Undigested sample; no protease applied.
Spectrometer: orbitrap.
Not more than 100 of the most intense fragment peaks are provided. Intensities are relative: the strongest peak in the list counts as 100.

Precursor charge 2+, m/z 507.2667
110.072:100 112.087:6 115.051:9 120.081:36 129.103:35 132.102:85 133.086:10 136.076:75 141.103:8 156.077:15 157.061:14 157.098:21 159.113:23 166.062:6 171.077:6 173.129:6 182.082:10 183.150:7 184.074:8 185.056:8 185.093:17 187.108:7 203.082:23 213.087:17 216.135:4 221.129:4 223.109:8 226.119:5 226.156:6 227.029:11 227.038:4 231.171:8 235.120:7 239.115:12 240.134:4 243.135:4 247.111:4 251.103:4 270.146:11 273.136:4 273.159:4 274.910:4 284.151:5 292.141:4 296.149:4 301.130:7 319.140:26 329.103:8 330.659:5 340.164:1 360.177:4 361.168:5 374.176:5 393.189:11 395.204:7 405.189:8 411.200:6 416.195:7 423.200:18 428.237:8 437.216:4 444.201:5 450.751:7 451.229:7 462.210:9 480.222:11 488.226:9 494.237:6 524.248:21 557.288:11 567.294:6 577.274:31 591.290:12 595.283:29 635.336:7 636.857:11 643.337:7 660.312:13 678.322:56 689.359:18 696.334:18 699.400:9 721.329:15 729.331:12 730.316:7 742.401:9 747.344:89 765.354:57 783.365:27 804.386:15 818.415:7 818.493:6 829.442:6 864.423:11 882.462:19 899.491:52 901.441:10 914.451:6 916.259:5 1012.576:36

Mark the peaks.
immonium H = 110.072, y1 = 132.102, a2 = 157.098, b2 = 185.093, y2 = 231.171, int(THT) = 340.164, a4 = 395.204, b4-H2O = 405.189, int(THTA) = 411.200, b4 = 423.200, int(PTHT) = 437.216, b5 = 524.248, a6 = 567.294, b6-H2O = 577.274, b6 = 595.283, b7-H2O = 678.322, b7 = 696.334, b8-H2O = 765.354, b8 = 783.365, y8 = 829.442, b9-H2O = 864.423

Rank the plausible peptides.
SPTHTATSVL
Reliability: secure, 99%

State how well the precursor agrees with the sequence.
Compared with the calculated m/z (507.2667), the error amounts to -0.1 ppm.

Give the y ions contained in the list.
y1, y2 and y8.

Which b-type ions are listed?
b2, b4, b5, b6, b7 and b8.